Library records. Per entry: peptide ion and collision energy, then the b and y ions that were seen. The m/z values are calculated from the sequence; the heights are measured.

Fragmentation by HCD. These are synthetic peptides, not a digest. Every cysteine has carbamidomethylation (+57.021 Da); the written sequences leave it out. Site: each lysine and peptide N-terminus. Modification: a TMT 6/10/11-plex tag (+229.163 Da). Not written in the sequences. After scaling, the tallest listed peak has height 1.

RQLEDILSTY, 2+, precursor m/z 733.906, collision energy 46
  182.081 ... 0.110 y1
  283.129 ... 0.040 y2
  386.271 ... 0.070 b1
  436.245 ... 1.000 b5++
  492.787 ... 0.040 b6++
  514.330 ... 0.010 b2
  549.329 ... 0.010 b7++
  627.414 ... 0.020 b3
  756.457 ... 0.070 b4
  871.484 ... 0.370 b5
  984.568 ... 0.030 b6

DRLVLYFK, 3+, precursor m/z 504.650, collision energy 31
  251.153 ... 0.310 b2++
  262.176 ... 0.070 y2++
  307.695 ... 0.090 b3++
  343.707 ... 0.050 y3++
  345.197 ... 0.100 b1
  357.229 ... 0.210 b4++
  376.276 ... 0.520 y1
  413.771 ... 0.260 b5++
  495.303 ... 0.320 b6++
  501.298 ... 0.030 b2
  523.344 ... 1.000 y2
  568.837 ... 0.110 b7++
  584.376 ... 0.150 y7++
  686.407 ... 0.720 y3
  713.451 ... 0.080 b4
  799.492 ... 0.290 y4
  826.535 ... 0.100 b5
  898.560 ... 0.070 y5
  989.598 ... 0.090 b6
  1011.644 ... 0.080 y6
  1136.667 ... 0.030 b7

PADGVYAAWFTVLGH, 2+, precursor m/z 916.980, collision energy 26
  156.077 ... 1.000 y1
  213.098 ... 0.910 y2
  326.182 ... 0.680 y3
  398.260 ... 0.060 b2
  425.251 ... 0.200 y4
  513.287 ... 0.480 b3
  526.298 ... 0.180 y5
  669.377 ... 0.110 b5
  673.367 ... 0.120 y6
  832.440 ... 0.090 b6
  859.446 ... 0.090 y7
  903.477 ... 0.190 b7
  930.483 ... 0.040 y8
  974.514 ... 0.570 b8
  1001.520 ... 0.040 y9
  1160.594 ... 0.220 b9
  1164.584 ... 0.030 y10
  1263.652 ... 0.020 y11
  1307.662 ... 0.160 b10
  1320.674 ... 0.130 y12
  1408.710 ... 0.130 b11
  1507.778 ... 0.170 b12
  1620.862 ... 0.210 b13
  1677.884 ... 0.200 b14

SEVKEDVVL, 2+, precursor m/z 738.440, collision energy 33
  231.170 ... 0.010 y2
  317.202 ... 0.020 b1
  446.245 ... 0.050 b2
  451.789 ... 0.020 b4++
  516.310 ... 0.070 b5++
  545.313 ... 0.020 b3
  573.824 ... 1.000 b6++
  623.358 ... 0.450 b7++
  672.892 ... 0.550 b8++
  931.566 ... 0.010 y6
  1030.635 ... 0.020 y7
  1146.641 ... 0.010 b6
  1159.677 ... 0.020 y8

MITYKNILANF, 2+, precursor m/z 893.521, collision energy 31
  280.129 ... 0.060 y2
  351.166 ... 0.010 y3
  361.211 ... 0.230 b1
  464.250 ... 0.010 y4
  474.295 ... 0.150 b2
  548.335 ... 0.090 b5++
  575.342 ... 0.080 b3
  605.357 ... 0.320 b6++
  661.899 ... 0.770 b7++
  718.441 ... 1.000 b8++
  738.406 ... 0.040 b4
  753.960 ... 0.790 b9++
  810.981 ... 0.660 b10++
  1048.635 ... 0.050 y7
  1095.664 ... 0.020 b5
  1209.707 ... 0.030 b6
  1211.699 ... 0.040 y8
  1312.746 ... 0.100 y9
  1322.791 ... 0.030 b7
  1425.830 ... 0.070 y10
  1435.875 ... 0.030 b8
  1506.912 ... 0.010 b9

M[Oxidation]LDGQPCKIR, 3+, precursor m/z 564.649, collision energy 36
  175.119 ... 0.351 y1
  288.203 ... 0.031 y2
  323.234 ... 0.010 y3++
  377.206 ... 0.052 b1
  451.776 ... 0.175 y5++
  490.290 ... 0.031 b2
  515.805 ... 0.031 y6++
  544.316 ... 1.000 y7++
  601.829 ... 0.113 y8++
  605.317 ... 0.093 b3
  658.371 ... 0.175 y9++
  702.873 ... 0.041 b8++
  759.415 ... 0.041 b9++
  790.397 ... 0.062 b5
  805.492 ... 0.021 y4
  902.544 ... 0.165 y5
  1087.624 ... 0.021 y7
  1202.651 ... 0.021 y8